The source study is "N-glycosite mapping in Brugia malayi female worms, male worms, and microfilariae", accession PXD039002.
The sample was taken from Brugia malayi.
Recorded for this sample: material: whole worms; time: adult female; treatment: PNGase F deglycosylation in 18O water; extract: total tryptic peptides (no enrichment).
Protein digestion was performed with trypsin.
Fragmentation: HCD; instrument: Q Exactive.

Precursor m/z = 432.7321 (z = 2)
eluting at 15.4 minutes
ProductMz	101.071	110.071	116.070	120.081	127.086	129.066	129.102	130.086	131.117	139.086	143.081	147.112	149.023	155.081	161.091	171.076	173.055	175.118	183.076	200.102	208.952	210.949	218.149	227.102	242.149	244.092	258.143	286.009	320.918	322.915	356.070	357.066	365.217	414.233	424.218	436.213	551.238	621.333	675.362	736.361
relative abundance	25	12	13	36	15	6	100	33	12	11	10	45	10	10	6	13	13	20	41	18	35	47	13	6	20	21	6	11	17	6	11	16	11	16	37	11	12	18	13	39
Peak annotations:
  147.112 y1 +K
  218.149 y2 +A
  365.217 y3 +F
  621.333 y6 +GAQ
  736.361 y7 +D
  129.102 y1-H2O
  130.086 y1-NH3
  227.102 b2-NH3
  424.218 precursor-NH3²⁺
  244.092 internal-DGA
  101.071 imm Q
  120.081 imm F
Proposed sequence: KDGAQFAK
Probability: 0.99
Mods: none
Formula: C38H61N11O12
Calculated mass: 863.4501 Da
Precursor error: -0.5 ppm
Share of listed intensity explained: 47%
Cleavages seen: 5 of 7
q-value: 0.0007
Organism: Brugia malayi
Order not fixed by the main ion series: G3-Q5